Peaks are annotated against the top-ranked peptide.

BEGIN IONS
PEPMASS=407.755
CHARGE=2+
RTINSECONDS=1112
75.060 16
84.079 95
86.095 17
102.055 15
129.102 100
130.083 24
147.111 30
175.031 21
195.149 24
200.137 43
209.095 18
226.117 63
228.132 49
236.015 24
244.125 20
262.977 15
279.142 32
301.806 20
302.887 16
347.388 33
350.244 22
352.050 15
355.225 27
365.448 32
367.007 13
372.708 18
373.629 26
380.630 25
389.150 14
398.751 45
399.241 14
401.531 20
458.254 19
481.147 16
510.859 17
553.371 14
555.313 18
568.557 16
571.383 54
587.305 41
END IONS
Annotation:
147.111: y1 +K
571.383: y5
350.244: y6(2+) +K
244.125: b2 +DK
555.313: b5 +PTL
129.102: y1-H2O
553.371: y5-H2O
226.117: b2-H2O
398.751: p-H2O(2+)
399.241: p-NH3(2+)
84.079: imm(K-NH3)
86.095: imm(L/I)
Sequences that fit:
#1 DKPTLIK, leaning

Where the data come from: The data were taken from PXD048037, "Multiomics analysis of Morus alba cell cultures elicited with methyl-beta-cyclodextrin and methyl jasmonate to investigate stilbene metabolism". The sample originates from Morus alba. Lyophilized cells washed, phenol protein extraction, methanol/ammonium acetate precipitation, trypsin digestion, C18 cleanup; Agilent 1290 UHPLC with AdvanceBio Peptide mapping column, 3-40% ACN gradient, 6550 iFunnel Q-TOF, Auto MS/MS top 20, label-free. Experimental condition: material: suspension culture cells; extract: total protein, phenol extraction, tryptic digest; time: 72 h. The proteins were cleaved with trypsin. Peptides were fragmented with CID and the spectra were recorded on 6550 iFunnel Q-TOF LC/MS.